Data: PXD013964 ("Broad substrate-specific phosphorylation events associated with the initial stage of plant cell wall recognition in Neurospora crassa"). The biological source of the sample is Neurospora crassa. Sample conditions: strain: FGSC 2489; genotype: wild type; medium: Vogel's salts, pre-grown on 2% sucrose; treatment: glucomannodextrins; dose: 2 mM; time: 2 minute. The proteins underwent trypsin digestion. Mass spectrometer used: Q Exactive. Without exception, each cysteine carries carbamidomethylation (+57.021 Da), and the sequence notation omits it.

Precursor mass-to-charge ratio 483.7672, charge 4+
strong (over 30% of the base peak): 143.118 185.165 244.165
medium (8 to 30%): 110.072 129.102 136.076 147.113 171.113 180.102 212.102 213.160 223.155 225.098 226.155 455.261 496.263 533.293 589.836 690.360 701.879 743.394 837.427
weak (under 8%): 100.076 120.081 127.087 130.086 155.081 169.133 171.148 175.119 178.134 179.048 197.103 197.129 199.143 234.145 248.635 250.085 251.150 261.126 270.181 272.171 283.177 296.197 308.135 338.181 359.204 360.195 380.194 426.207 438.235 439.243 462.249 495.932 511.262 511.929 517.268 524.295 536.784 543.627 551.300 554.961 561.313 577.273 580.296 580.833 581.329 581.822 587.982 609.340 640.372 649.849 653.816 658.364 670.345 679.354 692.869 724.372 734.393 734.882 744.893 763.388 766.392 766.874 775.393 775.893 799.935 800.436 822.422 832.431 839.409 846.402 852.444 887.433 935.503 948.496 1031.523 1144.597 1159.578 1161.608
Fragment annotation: immonium H 110.072 | y1-18 129.102 | y1-17 130.086 | a2 143.118 | y1 147.113 | b2 171.113 | VV-28 internal 171.148 | VL-28 internal 185.165 | SH-28 internal 197.103 | VV internal 199.143 | PN internal 212.102 | VL internal 213.160 | HL-28 internal 223.155 | SH internal 225.098 | y2-18 226.155 | y2 244.165 | HL internal 251.150 | LM[+15.9949] internal 261.126 | b3 270.181 | GKP internal 283.177 | SHL internal 338.181 | VLM[+15.9949] internal 360.195 | GRPD internal 426.207 | y4-17 438.235 | y12^3 439.243 | y4 455.261 | y9-17^2 496.263 | y14^3 517.268 | y10-18^2 524.295 | y10^2 533.293 | y15^3 554.961 | y11-18^2 580.833 | y11-17^2 581.329 | y16^3 587.982 | y11^2 589.836 | y6 640.372 | y12-17^2 649.849 | y12^2 658.364 | y13-18^2 692.869 | y13^2 701.879 | y14-64^2 743.394 | y14-18^2 766.392 | y14-17^2 766.874 | y14^2 775.393 | y14^2 13C 775.893 | y8 852.444
Putative peptide: AVVLM[+15.9949]SHLGRPDGKPNPK, 0.99
PTMs: oxidation on M5; Chemical formula: C84H142N26O24S; Monoisotopic mass: 1931.0411 Da; Precursor mass error: -0.7 ppm; Matched intensity: 71%; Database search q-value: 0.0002; Source protein: Phosphoglycerate kinase (pgk-1, P38667); Protein positions: 58-75; Organism: Neurospora crassa; Observed mass: 1931.040 Da; Residues whose order the peaks leave open: A1-V2, G9-R10, P11-D12, G13-K14, P15-N16